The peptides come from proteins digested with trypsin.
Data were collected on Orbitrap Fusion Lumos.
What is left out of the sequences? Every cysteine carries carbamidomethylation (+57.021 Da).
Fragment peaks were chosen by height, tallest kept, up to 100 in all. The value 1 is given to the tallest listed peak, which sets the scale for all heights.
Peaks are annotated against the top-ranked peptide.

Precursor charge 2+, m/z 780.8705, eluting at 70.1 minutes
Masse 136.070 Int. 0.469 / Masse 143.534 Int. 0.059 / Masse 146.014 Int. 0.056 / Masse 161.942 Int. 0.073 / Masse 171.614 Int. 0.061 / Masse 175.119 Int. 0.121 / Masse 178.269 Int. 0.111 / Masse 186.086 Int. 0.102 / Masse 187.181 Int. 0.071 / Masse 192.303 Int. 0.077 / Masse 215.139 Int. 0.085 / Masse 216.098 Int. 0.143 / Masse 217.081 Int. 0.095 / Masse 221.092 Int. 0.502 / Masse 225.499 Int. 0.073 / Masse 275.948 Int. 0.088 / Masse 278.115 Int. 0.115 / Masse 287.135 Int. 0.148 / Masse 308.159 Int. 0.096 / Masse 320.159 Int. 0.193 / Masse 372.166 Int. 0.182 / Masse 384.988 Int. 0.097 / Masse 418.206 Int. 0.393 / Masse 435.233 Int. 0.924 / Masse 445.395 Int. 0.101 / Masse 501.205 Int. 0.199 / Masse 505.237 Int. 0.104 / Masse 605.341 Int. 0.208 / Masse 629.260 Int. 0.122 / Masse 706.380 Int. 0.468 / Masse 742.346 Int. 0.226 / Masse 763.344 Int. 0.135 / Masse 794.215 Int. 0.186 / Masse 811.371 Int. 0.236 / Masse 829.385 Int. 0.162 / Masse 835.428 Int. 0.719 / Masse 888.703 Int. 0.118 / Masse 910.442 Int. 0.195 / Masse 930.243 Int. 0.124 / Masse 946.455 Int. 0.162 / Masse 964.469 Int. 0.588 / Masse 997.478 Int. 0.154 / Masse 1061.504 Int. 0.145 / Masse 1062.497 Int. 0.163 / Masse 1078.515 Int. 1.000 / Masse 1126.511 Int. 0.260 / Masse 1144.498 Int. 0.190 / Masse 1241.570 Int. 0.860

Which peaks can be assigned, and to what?
y1 at 175.119, y3 at 435.233, y5 at 605.341, y6 at 706.380, y7 at 835.428, y8 at 964.469, y9 at 1078.515, y10 at 1241.570, b2 at 221.092, b3 at 320.159, b10 at 1126.511, y3-NH3 at 418.206, y8-H2O at 946.455, YN internal at 278.115

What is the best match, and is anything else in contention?
YGVYNEETGIPYR
Estimated probability: 99%

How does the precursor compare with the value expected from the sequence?
Computed m/z 780.8701, giving +0.5 ppm error.

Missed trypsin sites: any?
There are none.

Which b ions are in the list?
b2, b3 and b10.

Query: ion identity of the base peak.
What appears at m/z 1078.515 is y9, namely the last 9 residues (NEETGIPYR), charge 1+.